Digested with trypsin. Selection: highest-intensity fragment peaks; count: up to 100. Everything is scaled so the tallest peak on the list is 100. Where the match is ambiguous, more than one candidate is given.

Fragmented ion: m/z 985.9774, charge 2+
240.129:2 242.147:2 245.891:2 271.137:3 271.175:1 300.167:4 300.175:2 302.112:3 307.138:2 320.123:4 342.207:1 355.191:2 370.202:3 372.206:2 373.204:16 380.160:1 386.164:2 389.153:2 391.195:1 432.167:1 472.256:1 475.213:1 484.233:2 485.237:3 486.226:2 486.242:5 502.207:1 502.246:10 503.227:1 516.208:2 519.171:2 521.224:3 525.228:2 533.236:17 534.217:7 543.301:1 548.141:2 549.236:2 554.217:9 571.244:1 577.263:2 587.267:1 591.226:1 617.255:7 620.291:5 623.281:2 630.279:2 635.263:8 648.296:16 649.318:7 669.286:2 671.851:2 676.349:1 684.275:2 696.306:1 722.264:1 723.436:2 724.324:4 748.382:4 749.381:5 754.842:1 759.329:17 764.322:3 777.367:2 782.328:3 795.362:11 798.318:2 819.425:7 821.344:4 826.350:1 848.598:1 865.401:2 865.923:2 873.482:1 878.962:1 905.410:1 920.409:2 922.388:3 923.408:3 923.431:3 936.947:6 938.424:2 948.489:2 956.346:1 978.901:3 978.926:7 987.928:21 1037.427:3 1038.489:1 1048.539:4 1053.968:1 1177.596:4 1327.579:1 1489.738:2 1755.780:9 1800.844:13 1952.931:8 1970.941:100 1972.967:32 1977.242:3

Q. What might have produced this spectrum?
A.
  VAAGADYFQTQAVFEPEK	0.99

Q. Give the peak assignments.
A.
- precursor, 1970.941
- b7, 648.296
- y3, 373.204
- y16, 1800.844
- b8, 795.362
- y4, 502.246
- y7, 819.425
- y5, 649.318
- y9, 1048.539
- y6, 748.382
- b6, 485.237
- b9, 923.431
- b5, 370.202
- int AAGA, 271.137
- y15++, 865.401
- y3-H2O, 355.191
- b3, 242.147
- b7-H2O, 630.279
- y4-H2O, 484.233
- b8-H2O, 777.367
- b9-H2O, 905.410

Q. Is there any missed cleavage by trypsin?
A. Zero missed sites.

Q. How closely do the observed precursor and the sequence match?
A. Theoretical m/z = 985.9784, thus error = -1.0 ppm.